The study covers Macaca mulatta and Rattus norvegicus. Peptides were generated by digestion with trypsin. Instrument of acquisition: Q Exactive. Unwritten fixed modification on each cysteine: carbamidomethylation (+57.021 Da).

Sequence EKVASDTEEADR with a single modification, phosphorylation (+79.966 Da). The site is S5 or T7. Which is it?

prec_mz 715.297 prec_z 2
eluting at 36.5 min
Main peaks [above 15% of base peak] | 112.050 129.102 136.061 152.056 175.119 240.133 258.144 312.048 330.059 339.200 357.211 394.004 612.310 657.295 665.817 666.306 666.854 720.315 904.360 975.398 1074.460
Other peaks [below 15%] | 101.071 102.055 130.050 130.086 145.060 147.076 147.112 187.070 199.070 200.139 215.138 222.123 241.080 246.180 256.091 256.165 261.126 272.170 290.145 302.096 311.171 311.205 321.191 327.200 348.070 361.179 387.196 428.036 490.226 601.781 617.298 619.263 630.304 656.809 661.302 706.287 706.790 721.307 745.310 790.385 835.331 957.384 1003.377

Site: S5. Peptide: EKVAS[+79.9663]DTEEADR. S5, not T7, is consistent with y6 at 720.315 and y7 at 835.331.

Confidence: 0.99
Annotated peaks: 102.055 -> a1; 175.119 -> y1; 187.070 -> internal AD; 240.133 -> b2-H2O; 258.144 -> b2; 290.145 -> y2; 339.200 -> b3-H2O; 357.211 -> b3; 361.179 -> y3; 490.226 -> y4; 601.781 -> y11-H3PO4^2+; 619.263 -> y5; 666.306 -> p-H3PO4^2+; 706.287 -> p-H2O^2+; 706.790 -> p-NH3^2+; 720.315 -> y6; 835.331 -> y7; 904.360 -> y8-H3PO4; 975.398 -> y9-H3PO4; 1074.460 -> y10-H3PO4